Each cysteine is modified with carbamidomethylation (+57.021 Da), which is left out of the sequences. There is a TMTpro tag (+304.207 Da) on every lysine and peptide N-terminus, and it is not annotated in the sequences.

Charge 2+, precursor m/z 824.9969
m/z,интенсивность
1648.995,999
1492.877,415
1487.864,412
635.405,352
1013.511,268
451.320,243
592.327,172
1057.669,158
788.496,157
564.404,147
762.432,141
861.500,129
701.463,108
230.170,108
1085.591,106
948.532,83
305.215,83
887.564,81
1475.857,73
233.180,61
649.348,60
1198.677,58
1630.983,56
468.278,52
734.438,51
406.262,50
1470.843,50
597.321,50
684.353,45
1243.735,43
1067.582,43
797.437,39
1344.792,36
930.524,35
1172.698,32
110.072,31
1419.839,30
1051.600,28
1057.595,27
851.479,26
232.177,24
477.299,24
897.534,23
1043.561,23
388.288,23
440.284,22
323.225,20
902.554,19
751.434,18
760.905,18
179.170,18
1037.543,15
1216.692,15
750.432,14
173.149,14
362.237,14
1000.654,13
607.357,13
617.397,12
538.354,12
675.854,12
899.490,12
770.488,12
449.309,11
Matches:
1) TADGIVSHLK [99%]
PTMs: only the fixed ones
Formula: C61[13C]14H127N15[15N]4O21
Intensity explained: 56%
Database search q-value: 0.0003
Taxon: Python bivittatus
Precursor neutral mass: 1647.979 Da
Fragment matches:
- y1+ +K, 451.320
- y2+ +L, 564.404
- y3+ +H, 701.463
- y4+ +S, 788.496
- y5+ +V, 887.564
- y6+ +I, 1000.654
- y7+ +G, 1057.669
- y8+ +D, 1172.698
- y9+ +A, 1243.735
- b1+ +T, 406.262
- b2+ +A, 477.299
- b3+ +D, 592.327
- b4+ +G, 649.348
- b5+ +I, 762.432
- b6+ +V, 861.500
- b7+ +S, 948.532
- b8+ +H, 1085.591
- b9+ +L, 1198.677
- y4-H2O+, 770.488
- b7-H2O+, 930.524
- b8-H2O+, 1067.582
- a2+, 449.309
- a5+, 734.438
- a8+, 1057.595
- precursor+, 1648.995
- immonium H, 110.072
- whole tag, 305.215

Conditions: Origin (species): Python bivittatus. For digestion, trypsin was used. Acquired on Q Exactive HF-X. The peak lists were processed by MaxQuant, which moves fragments of known charge to their 1+ m/z.